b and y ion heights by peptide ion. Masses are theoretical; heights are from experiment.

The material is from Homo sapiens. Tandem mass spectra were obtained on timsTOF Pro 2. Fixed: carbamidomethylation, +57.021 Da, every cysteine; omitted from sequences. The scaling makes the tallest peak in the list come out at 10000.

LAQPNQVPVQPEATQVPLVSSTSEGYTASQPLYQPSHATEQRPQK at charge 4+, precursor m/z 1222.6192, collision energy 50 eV
313.187 / 7227 b3
639.831 / 3274 y11++
652.341 / 2739 b6
656.384 / 320 y5
751.410 / 10000 b7
785.392 / 2634 y13++
841.934 / 4270 y14++
886.474 / 1353 y7
890.460 / 4377 y15++
947.531 / 1566 b9
954.490 / 2491 y16++
957.511 / 2988 y8
998.006 / 2668 y17++
1075.589 / 3062 b10
1084.048 / 3452 y19++
1165.580 / 2491 y20++
1194.091 / 3132 y21++
1258.612 / 2739 y22++
1301.685 / 2419 b12
1302.128 / 1780 y23++
1352.652 / 2988 y24++
1372.722 / 1957 b13
1396.168 / 3843 y25++
1439.684 / 3381 y26++
1489.218 / 2598 y27++
1545.760 / 3311 y28++
1594.286 / 2527 y29++

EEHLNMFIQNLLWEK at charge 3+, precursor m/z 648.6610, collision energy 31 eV
276.155 / 4250 y2
396.151 / 5249 b3
462.235 / 3550 y3
465.756 / 4900 y7++
507.739 / 6099 b8++
509.235 / 10000 b4
571.769 / 3201 b9++
575.319 / 6548 y4
623.278 / 3701 b5
628.790 / 8398 b10++
688.403 / 9551 y5
754.319 / 7998 b6
802.446 / 5601 y6
901.387 / 7402 b7
930.504 / 4399 y7
1014.471 / 3049 b8
1043.588 / 4600 y8
1142.530 / 2549 b9
1256.573 / 2500 b10

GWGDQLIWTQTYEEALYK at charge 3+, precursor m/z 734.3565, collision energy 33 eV
244.108 / 4275 b2
310.176 / 7417 y2
416.156 / 3306 b4
423.260 / 3186 y3
458.227 / 5522 y7++
494.297 / 3428 y4
508.750 / 2983 y8++
544.215 / 3428 b5
623.304 / 2742 y10++
623.340 / 4314 y5
657.299 / 4114 b6
716.343 / 4114 y11++
752.383 / 7983 y6
770.383 / 10000 b7
772.885 / 5000 y12++
893.457 / 1733 y14++
915.446 / 4717 y7
956.462 / 3669 b8
979.481 / 3708 y16++
1016.494 / 6816 y8
1057.510 / 1532 b9
1144.552 / 2017 y9
1185.569 / 2581 b10
1245.600 / 1693 y10
1286.616 / 3064 b11
1431.679 / 3467 y11
1449.680 / 2178 b12

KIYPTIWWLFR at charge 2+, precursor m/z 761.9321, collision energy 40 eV
322.187 / 4321 y2
405.250 / 1812 b3
435.271 / 1847 y3
603.350 / 941 b5
621.351 / 2788 y4
716.434 / 2510 b6
807.430 / 4426 y5
902.513 / 1150 b7
920.514 / 2230 y6
1021.562 / 3799 y7
1118.615 / 10000 y8
1201.677 / 906 b9
1281.678 / 5122 y9
1394.762 / 1464 y10